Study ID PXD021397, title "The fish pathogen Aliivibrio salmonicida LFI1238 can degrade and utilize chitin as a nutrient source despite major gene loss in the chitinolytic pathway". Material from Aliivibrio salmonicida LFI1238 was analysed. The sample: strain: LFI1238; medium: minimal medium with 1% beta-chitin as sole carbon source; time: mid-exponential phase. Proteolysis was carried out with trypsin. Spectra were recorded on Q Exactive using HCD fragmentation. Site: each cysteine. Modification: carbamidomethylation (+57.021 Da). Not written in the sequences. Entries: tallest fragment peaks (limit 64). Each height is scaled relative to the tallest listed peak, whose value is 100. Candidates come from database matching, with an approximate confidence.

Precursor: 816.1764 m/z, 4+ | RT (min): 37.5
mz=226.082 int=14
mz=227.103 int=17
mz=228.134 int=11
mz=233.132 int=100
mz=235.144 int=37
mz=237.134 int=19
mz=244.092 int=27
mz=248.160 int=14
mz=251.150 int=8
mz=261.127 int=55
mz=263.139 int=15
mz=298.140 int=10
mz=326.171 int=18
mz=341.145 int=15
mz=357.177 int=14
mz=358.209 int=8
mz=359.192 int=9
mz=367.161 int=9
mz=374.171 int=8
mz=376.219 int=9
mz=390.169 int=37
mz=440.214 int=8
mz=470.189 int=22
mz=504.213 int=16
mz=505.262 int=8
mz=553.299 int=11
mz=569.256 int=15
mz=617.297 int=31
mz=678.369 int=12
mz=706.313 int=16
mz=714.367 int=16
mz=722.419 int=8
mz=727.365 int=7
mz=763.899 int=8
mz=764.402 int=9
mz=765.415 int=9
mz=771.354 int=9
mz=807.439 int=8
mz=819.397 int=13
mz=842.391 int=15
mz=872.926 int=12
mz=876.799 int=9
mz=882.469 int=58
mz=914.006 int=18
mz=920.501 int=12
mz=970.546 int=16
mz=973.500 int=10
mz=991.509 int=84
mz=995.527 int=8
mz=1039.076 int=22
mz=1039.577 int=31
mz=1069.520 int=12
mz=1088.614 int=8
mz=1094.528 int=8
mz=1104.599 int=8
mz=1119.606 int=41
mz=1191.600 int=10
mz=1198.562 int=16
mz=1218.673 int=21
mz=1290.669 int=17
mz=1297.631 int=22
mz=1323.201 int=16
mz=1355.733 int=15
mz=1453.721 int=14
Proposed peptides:
#1 M[+15.9949]LENLPENEVHISSVVVHVKPEFLEQTK (99%)
Calculated monoisotopic mass: 3260.6751 Da; Precursor error: +0.4 ppm; Bond coverage: 16 of 27; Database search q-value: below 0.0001; Protein match: Chaperone NapD (napD, B6EJS0); Organism: Aliivibrio salmonicida; Order not shown by the fragments: M1-L2, P6-E9, S13-V17, P21-E22, F23-L24, T27-K28
Peak assignments:
| m/z | ion |
|---|---|
| 226.082 | int(EN-18) |
| 227.103 | int(PE) |
| 228.134 | int(NL) |
| 233.132 | a2 |
| 237.134 | int(VH) |
| 244.092 | int(EN) |
| 248.160 | y2 |
| 251.150 | int(HI) |
| 261.127 | b2 |
| 326.171 | b3-64 |
| 341.145 | int(PEN) |
| 357.177 | int(LEN) |
| 358.209 | y3-18 |
| 359.192 | y3-17 |
| 374.171 | int(PEF) |
| 376.219 | y3 |
| 390.169 | b3 |
| 440.214 | b4-64 |
| 470.189 | int(PENE) |
| 504.213 | b4 |
| 505.262 | y4 |
| 553.299 | b5-64 |
| 569.256 | int(PENEV) |
| 617.297 | b5 |
| 678.369 | y11^2 |
| 706.313 | int(PENEVH) |
| 765.415 | y6 |
| 882.469 | y23^3 |
| 914.006 | y16^2 |
| 970.546 | y17^2 |
| 973.500 | y8-18 |
| 991.509 | y8 |
| 1039.076 | y18^2 |
| 1039.577 | y18^2+i |
| 1088.614 | y19^2 |
| 1119.606 | y9 |
| 1218.673 | y10 |
| 1323.201 | y23^2 |
| 1355.733 | y11 |